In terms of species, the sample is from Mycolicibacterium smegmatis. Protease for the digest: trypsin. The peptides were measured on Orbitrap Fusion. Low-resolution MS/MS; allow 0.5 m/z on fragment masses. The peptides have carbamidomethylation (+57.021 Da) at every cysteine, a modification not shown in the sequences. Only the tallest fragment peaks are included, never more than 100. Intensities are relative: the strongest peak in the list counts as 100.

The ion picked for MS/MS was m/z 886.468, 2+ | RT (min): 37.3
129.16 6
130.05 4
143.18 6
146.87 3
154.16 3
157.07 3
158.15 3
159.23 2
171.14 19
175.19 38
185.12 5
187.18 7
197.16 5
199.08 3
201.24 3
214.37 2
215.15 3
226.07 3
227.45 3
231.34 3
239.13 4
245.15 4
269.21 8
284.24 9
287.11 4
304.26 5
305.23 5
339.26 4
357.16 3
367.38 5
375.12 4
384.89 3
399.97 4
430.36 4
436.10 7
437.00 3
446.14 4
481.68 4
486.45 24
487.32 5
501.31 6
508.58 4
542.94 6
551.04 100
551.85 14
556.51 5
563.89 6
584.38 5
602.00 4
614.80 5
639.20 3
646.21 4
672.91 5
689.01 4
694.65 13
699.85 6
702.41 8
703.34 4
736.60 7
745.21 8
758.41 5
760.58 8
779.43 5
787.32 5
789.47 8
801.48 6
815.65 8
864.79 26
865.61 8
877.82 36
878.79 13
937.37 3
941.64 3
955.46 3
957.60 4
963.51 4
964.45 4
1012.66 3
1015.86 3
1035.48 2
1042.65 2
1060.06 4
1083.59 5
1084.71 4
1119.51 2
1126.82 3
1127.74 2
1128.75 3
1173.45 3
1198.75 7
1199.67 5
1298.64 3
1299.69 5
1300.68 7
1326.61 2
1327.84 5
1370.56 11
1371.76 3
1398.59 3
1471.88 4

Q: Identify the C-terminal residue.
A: Arginine [R].

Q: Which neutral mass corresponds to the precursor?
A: 1770.921 Da. Working: subtract the proton mass 1.00728 from the m/z, then multiply by 2.

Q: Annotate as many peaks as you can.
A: 175.19 [y1], 304.26 [y2], 702.41 [y6], 486.45 [y8++], 551.04 [y9++], 694.65 [y12++], 745.21 [y13++], 171.14 [b2], 284.24 [b3], 801.48 [b8], 957.60 [b9], 1198.75 [b11], 158.15 [y1-NH3], 1083.59 [y9-NH3], 1299.69 [y11-NH3], 367.38 [b4-H2O], 143.18 [a2], 1042.65 [a10], 877.82 [parent-H2O++], 703.34 [y6 M+1], 1084.71 [y9-NH3 M+1], 1199.67 [b11 M+1]

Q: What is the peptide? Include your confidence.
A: VALTATDERIQQAAER (0.99)

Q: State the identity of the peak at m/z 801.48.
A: m/z 801.48 is b8: the first 8 residues (VALTATDE), charge 1+.

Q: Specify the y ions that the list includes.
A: y1, y2, y6, y8, y9, y12 and y13.

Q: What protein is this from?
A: Aminotransferase (MSMEG_5121, A0R2I0), residues 349 to 364.